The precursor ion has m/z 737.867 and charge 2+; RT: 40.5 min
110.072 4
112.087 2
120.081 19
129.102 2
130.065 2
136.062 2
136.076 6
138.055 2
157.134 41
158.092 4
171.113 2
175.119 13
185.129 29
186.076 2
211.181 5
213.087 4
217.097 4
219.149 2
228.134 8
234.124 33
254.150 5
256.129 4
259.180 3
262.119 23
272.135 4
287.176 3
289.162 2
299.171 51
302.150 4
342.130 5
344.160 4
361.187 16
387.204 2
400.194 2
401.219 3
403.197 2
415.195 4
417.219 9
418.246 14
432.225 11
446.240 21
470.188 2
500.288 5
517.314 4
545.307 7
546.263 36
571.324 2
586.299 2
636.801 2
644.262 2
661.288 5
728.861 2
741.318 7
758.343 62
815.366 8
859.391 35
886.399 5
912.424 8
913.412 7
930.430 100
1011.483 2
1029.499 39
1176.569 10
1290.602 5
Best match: AINFVATPDEQNR (confidence 0.99)
Monoisotopic mass: 1473.7212 Da; Cleavages seen: 11 of 12; Taxon: Homo sapiens; Measured neutral mass: 1473.719 Da; Order taken from the database: A1-I2
Annotated peaks: 112.087 is immonium R-NH3, 120.081 is immonium F, 157.134 is a2+, 158.092 is y1-NH3+, 171.113 is VA internal, 175.119 is y1+, 185.129 is b2+, 213.087 is PD internal, 228.134 is IN internal, 234.124 is NF-CO internal, 262.119 is NF internal, 272.135 is y2-NH3+, 289.162 is y2+, 299.171 is b3+, 342.130 is PDE internal, 361.187 is NFV internal, 400.194 is y3-NH3+, 417.219 is y3+, 418.246 is a4+, 432.225 is NFVA internal, 446.240 is b4+, 470.188 is PDEQ internal, 517.314 is a5+, 545.307 is b5+, 546.263 is y4+, 636.801 is y11-H2O++, 644.262 is y5-NH3+, 661.288 is y5+, 728.861 is parent-H2O++, 741.318 is y6-NH3+, 758.343 is y6+, 859.391 is y7+, 912.424 is y8-H2O+, 930.430 is y8+, 1011.483 is y9-H2O+, 1029.499 is y9+, 1176.569 is y10+, 1290.602 is y11+

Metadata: Source species: Homo sapiens. Trypsin digestion, strong anion exchange enrichment with 0.4/0.8/1.6 M NaCl elution, chondroitinase ABC partial depolymerization; LC-MS/MS with HCD on Q Exactive (some on Orbitrap Fusion); variable collision energy and sodium adducts. The sample: material: urine; extract: strong anion exchange eluate, 1.6 M NaCl, chondroitinase ABC; method: Q Exactive, HCD. MS/MS fragmentation: HCD.